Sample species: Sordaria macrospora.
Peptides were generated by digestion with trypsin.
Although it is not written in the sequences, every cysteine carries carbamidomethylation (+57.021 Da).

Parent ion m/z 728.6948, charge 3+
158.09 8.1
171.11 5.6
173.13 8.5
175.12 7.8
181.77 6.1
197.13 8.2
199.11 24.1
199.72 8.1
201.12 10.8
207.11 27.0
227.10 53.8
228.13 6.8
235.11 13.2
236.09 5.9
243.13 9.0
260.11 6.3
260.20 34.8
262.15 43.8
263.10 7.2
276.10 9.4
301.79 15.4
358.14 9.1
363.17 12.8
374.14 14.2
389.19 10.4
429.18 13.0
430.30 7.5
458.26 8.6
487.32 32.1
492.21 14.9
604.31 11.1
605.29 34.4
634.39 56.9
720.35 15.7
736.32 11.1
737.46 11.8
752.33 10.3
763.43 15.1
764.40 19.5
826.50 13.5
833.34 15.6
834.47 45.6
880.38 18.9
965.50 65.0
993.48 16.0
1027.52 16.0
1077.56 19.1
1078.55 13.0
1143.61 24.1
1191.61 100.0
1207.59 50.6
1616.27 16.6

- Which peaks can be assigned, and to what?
  260.20 y2 +LK, 430.30 y4 +AV, 487.32 y5 +G, 634.39 y6 +F, 763.43 y7 +E, 834.47 y8 +A, 965.50 y9 +M, 1191.61 y11 +PE, 235.11 b2 +YA, 363.17 b3 +Q, 492.21 b4 +E, 605.29 b5 +L, 752.33 b6 +M(+15.99), 880.38 b7 +Q, 993.48 b8 +I, 207.11 a2, 171.11 int. AV, 199.11 int. PE-CO, 227.10 int. PE, 228.13 int. GAV, 243.13 int. EL, 276.10 int. M(+15.99)Q, 429.18 int. PEMA

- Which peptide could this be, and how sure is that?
  YAQELM(+15.99)QIPEMAEFGAVLK - near certain, 99%

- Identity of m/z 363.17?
  The ion b3 accounts for m/z 363.17: the first 3 residues (YAQ), charge 1+.